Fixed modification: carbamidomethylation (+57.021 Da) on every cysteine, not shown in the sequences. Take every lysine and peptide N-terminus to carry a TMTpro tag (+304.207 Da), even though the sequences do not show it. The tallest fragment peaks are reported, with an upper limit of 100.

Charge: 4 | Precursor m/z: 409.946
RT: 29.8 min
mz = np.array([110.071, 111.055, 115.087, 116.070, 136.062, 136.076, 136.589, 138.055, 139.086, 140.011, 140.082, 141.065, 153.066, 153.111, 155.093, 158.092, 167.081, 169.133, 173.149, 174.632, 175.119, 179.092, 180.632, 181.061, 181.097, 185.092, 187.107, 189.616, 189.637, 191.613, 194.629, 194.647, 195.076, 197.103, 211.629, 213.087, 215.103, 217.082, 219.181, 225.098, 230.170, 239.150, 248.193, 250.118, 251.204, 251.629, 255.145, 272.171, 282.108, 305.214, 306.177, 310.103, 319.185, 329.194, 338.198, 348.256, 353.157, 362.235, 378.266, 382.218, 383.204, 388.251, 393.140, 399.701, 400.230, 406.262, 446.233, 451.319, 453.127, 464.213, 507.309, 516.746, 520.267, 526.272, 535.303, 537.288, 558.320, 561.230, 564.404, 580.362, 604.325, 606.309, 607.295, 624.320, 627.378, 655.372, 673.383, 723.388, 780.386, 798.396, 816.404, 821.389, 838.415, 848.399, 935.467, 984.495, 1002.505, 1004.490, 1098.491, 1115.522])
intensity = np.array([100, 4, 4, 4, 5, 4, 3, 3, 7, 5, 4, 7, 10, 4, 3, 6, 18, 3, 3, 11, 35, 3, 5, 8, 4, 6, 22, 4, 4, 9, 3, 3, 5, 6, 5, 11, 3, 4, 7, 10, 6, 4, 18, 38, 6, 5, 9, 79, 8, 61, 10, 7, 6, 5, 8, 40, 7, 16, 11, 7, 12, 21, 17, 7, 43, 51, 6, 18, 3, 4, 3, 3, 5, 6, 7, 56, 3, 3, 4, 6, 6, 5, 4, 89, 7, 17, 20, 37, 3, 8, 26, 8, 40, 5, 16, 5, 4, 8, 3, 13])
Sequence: TES[Phospho]PDVSHQPR, 99%
Modified residues: phosphorylation on S3; Elemental formula: C59[13C]7H107N18[15N]2O26P; Intensity explained: 60%; Bond coverage: 10 of 10; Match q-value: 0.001; From protein: Family with sequence similarity 114, member A2 (Fam114a2, A0ABK0LAK6); Position in protein: 487-497; Order not shown by the fragments: none
Peak identities: 175.119 is y_1, 272.171 is y_2, 136.589 is y_2²⁺, 400.230 is y_3, 537.288 is y_4, 624.320 is y_5, 723.388 is y_6, 838.415 is y_7, 935.467 is y_8, 406.262 is b_1, 535.303 is b_2, 158.092 is y_1-NH3, 255.145 is y_2-NH3, 382.218 is y_3-H2O, 383.204 is y_3-NH3, 520.267 is y_4-NH3, 606.309 is y_5-H2O, 607.295 is y_5-NH3, 821.389 is y_7-NH3, 1004.490 is y_9-H3PO4, 604.325 is b_3-H3PO4, 816.404 is b_5-H3PO4, 1002.505 is b_7-H3PO4, 378.266 is a_1, 507.309 is a_2, 185.092 is internal PD-CO, 187.107 is internal VS, 197.103 is internal SH-CO, 213.087 is internal PD, 215.103 is internal DV, 225.098 is internal SH, 353.157 is internal SHQ, 110.071 is immonium H, 305.214 is intact tag

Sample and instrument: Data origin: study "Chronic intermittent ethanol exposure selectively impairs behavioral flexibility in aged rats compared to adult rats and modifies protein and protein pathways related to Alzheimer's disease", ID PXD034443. Origin (species): Rattus norvegicus. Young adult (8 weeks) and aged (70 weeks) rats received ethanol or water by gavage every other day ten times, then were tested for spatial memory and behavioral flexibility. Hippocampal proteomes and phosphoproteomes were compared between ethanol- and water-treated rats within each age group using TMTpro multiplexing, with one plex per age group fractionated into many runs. Sample details: material: hippocampus; time: aged (70 weeks old at start); extract: phosphopeptide enrichment; tmt mix: ethanol gavage and water gavage rats; fraction: 11. Proteolysis: trypsin. Data acquired on Q Exactive HF.